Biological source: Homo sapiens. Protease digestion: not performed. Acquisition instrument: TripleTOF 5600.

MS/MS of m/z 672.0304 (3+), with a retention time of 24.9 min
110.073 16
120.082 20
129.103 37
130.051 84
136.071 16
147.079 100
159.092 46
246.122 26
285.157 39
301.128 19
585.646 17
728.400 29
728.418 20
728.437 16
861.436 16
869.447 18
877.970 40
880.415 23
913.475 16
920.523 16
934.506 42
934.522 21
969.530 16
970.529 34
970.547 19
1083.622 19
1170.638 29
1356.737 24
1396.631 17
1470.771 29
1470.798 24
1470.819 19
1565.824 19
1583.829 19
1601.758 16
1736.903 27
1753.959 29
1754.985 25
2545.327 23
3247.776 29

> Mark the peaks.
147.079	y1
728.400	b6
970.529	b8
1083.622	b9
1170.638	b10
1356.737	b11
1470.771	b12
1583.829	b13
1754.985	b15
877.970	b15 2+
934.506	b16 2+
130.051	y1-NH3
913.475	y8-H2O
1565.824	b13-H2O
1736.903	b15-H2O
869.447	b15-NH3 2+
285.157	LNG internal
301.128	WN internal
159.092	immonium W

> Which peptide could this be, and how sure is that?
1) RLKSQDLELSWNLNGLQ	0.99

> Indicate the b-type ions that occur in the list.
b6, b8, b9, b10, b11, b12, b13, b15 and b16.

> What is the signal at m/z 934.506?
That's b16 2+ at m/z 934.506, in other words the first 16 residues (RLKSQDLELSWNLNGL), charge 2+.

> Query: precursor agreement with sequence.
The theoretical value, m/z 672.0287, yields a relative error of +2.5 ppm.